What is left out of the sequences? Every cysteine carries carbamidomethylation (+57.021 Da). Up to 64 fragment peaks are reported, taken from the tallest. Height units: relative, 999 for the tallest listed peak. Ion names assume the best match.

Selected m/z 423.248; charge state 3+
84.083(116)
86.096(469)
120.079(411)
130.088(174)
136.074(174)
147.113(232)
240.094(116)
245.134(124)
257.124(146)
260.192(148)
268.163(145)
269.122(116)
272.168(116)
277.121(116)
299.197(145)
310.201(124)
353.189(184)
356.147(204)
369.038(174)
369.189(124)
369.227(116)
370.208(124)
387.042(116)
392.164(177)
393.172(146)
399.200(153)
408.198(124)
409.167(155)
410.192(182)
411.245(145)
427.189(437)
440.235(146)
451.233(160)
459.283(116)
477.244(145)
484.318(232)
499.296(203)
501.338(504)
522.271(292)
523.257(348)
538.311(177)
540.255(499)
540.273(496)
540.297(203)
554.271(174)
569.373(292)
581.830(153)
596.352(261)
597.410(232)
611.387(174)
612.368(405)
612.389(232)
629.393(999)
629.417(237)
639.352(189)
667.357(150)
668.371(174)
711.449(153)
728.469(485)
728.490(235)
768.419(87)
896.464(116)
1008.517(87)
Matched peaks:
y1: 147.113
y2: 260.192
y4: 501.338
y5: 629.393
y6: 728.469
b3: 269.122
b5: 427.189
b6: 540.273
b7: 639.352
y1-NH3: 130.088
y4-NH3: 484.318
y5-NH3: 612.368
y6-NH3: 711.449
b6-H2O: 522.271
b6-NH3: 523.257
internal QQ: 257.124
internal QQL: 370.208
imm L/I: 86.096
Match: GPNSALVQQLIK, 0.99
Modified residues: none
Chemical formula: C56H98N16O17
Intensity explained: 43%
Backbone bonds with an ion: 7 of 11
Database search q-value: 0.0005
From protein: Serine/threonine-protein phosphatase 6 regulatory subunit 3 (PPP6R3, Q5H9R7)
Location: 475-486
Protein's organism: Homo sapiens

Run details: The sample under study is from Homo sapiens. One-shot shotgun proteome profiling of a human induced pluripotent stem cell line without prefractionation, using a long monolithic silica C18 capillary column and a long gradient. Measurements were made in triplicate to build a customised protein database. Sample conditions: strain: 201B7 induced pluripotent stem cell line (passage 32); material: cell lysate tryptic digest. Proteolysis: trypsin. The measurements were made on TripleTOF 5600.